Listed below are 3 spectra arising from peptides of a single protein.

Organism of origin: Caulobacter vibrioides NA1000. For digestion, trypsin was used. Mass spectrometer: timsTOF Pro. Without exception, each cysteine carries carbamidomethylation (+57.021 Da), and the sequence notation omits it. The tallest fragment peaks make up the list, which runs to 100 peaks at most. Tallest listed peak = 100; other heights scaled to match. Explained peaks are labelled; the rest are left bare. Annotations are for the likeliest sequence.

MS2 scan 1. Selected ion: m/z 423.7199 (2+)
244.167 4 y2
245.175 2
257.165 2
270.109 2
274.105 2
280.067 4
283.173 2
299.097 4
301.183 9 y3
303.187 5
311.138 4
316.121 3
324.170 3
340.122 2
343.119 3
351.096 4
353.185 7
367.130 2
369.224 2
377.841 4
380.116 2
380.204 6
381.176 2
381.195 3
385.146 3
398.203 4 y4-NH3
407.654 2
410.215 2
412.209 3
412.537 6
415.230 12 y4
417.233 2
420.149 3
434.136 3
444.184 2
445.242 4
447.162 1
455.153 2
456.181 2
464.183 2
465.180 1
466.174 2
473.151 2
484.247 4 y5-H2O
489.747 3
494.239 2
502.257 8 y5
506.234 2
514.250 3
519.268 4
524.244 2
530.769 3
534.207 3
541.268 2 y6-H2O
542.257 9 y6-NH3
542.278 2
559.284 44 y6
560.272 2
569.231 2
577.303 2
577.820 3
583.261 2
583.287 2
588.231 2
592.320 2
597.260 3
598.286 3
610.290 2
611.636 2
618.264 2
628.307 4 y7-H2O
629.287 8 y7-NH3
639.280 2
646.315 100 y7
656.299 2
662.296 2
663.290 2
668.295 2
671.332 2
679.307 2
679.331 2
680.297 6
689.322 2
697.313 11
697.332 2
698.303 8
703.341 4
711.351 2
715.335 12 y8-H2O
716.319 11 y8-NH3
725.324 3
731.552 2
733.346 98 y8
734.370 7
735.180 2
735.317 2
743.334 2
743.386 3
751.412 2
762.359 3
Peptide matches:
  LSSGSNGPK (99%)

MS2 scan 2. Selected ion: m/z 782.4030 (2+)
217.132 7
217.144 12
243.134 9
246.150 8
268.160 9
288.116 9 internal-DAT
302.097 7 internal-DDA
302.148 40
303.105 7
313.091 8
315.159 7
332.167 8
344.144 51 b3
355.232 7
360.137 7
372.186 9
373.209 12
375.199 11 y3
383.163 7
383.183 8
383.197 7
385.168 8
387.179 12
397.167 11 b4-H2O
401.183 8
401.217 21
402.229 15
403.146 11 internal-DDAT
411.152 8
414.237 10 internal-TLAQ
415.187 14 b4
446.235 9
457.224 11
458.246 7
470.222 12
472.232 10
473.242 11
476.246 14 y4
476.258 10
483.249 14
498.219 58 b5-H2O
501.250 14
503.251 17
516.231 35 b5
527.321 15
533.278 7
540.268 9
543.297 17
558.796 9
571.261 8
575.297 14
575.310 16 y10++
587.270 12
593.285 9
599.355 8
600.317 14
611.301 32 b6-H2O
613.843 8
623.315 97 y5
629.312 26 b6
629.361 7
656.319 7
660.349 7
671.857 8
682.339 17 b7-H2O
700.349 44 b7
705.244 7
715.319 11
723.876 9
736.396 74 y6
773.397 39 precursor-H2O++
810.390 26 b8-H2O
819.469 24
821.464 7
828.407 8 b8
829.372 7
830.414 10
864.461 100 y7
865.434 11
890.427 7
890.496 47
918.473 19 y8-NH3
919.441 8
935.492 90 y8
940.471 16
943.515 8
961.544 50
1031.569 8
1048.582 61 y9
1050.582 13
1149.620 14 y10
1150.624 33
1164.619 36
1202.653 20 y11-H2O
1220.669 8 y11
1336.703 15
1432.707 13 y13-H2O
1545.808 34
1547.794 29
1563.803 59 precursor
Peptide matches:
  LDDATLAQLFTEAR (99%)

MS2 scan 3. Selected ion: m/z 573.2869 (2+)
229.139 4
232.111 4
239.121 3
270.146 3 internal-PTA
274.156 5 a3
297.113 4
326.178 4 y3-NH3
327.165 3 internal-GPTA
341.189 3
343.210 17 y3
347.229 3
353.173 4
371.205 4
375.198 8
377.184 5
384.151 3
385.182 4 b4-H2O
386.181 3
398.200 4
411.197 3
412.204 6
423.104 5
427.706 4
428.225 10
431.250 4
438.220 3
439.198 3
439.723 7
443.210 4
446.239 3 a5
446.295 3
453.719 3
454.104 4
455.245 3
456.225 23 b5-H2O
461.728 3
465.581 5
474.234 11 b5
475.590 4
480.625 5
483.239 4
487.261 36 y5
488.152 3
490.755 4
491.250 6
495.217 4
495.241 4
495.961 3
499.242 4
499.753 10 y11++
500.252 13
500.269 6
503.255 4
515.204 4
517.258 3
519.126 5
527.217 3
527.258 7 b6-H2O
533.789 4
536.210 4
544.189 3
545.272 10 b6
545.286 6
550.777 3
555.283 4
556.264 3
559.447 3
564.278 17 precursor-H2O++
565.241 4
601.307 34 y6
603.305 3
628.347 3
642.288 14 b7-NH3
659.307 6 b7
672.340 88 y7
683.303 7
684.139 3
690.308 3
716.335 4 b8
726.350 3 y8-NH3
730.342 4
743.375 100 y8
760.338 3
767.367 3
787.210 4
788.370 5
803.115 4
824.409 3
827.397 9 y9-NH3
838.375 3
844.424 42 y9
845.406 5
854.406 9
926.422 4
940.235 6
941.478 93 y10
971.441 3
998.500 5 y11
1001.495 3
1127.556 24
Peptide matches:
  FGPTAANGSPAR (99%)

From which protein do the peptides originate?
Putative NADH dehydrogenase/NAD(P)H nitroreductase CCNA_00059 (CCNA_00059, B8GXF0).

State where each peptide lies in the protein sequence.
LDDATLAQLFTEAR (4-17), FGPTAANGSPAR (41-52), LSSGSNGPK (68-76).

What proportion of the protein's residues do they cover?
35 of 195 residues, which is 18%.